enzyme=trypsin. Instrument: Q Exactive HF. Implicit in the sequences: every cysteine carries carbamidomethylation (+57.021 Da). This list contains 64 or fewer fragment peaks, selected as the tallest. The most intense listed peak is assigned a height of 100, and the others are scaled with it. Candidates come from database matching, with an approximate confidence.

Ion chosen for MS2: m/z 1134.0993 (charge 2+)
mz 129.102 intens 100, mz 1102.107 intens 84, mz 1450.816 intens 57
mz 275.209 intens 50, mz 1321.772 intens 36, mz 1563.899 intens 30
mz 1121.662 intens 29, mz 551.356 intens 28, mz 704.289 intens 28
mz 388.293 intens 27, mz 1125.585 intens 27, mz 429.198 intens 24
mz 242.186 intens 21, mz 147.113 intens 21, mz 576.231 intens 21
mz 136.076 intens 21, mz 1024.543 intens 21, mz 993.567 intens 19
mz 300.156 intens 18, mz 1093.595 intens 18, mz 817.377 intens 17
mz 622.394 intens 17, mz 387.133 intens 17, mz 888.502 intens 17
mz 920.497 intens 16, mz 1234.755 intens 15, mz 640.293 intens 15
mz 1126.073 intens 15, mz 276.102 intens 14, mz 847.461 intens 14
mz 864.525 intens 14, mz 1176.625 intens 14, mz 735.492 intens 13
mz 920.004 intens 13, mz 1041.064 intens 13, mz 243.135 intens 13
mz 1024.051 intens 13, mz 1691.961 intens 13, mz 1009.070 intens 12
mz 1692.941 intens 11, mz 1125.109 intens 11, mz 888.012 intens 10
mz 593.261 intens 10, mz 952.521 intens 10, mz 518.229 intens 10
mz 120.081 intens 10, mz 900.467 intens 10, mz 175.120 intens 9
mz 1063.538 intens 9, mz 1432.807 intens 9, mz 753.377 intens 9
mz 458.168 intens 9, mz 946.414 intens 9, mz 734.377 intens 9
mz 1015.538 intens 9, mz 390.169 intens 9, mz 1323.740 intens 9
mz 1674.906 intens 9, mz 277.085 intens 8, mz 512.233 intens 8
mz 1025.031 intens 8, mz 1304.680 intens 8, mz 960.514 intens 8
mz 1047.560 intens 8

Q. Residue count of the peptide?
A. 19 residues in total.

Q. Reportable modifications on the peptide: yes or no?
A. Yes. Modification(s): oxidation on M5.

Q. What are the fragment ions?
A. 147.113 [y_1], 275.209 [y_2], 388.293 [y_3], 551.356 [y_4], 622.394 [y_5], 864.525 [y_7], 993.567 [y_8], 1121.662 [y_9], 1234.755 [y_10], 1321.772 [y_11], 1450.816 [y_12], 1563.899 [y_13], 1691.961 [y_14], 920.004 [y_15^2+], 1041.064 [y_17^2+], 300.156 [b_3], 429.198 [b_4], 576.231 [b_5], 704.289 [b_6], 817.377 [b_7], 946.414 [b_8], 129.102 [y_1-18], 1432.807 [y_12-18], 1009.070 [y_17-64^2+], 512.233 [b_5-64], 640.293 [b_6-64], 753.377 [b_7-64], 1125.585 [p-17^2+], 242.186 [internal LK], 243.135 [internal LE], 276.102 [internal M(ox)Q], 277.085 [internal EM(ox)], 390.169 [internal LEM(ox)], 518.229 [internal LEM(ox)Q], 136.076 [imm. Y], 920.497 [y_15^2+ M+1]

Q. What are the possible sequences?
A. ADLEM(ox)QIESLKEELAYLKK
Confidence: 99%

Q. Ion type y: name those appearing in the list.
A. y1, y2, y3, y4, y5, y7, y8, y9, y10, y11, y12, y13, y14, y15 and y17.

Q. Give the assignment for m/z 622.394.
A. It is y_5 at m/z 622.394: the last 5 residues (AYLKK), charge 1+.

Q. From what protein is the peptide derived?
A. Keratin, type I cytoskeletal 14 (KRT14, P02533), residues 233 to 251.